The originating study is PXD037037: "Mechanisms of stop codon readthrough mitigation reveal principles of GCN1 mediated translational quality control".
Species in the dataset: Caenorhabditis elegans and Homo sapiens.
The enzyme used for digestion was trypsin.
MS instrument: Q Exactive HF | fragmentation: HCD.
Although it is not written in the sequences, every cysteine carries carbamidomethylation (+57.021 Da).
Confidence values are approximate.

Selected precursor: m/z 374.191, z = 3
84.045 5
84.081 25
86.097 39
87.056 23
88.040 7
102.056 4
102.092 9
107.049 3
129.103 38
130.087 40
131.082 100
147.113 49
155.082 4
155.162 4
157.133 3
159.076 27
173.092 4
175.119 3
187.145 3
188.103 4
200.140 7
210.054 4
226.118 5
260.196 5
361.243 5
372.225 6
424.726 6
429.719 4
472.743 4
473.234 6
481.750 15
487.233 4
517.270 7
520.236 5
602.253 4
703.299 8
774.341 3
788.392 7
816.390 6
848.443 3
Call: SANTDRDTLK
Match confidence: 0.99
Modified residues: none
Molecular formula: C44H77N15O19
Calculated monoisotopic mass: 1119.5520 Da
From protein: Endoplasmic reticulum transmembrane protein (4D656, G5EBI0)
Position in protein: 174-183
Order not shown by the fragments: T4-D7
Peak identities:
84.08  immonium K-NH3
86.10  immonium L/I
87.06  immonium N
88.04  immonium D
129.10  y1-H2O
130.09  y1-NH3
131.08  a2
147.11  y1
159.08  b2
260.20  y2
361.24  y3
424.73  y7++
472.74  y8-H2O++
473.23  y8-NH3++
481.75  y8++
517.27  y9++
848.44  y7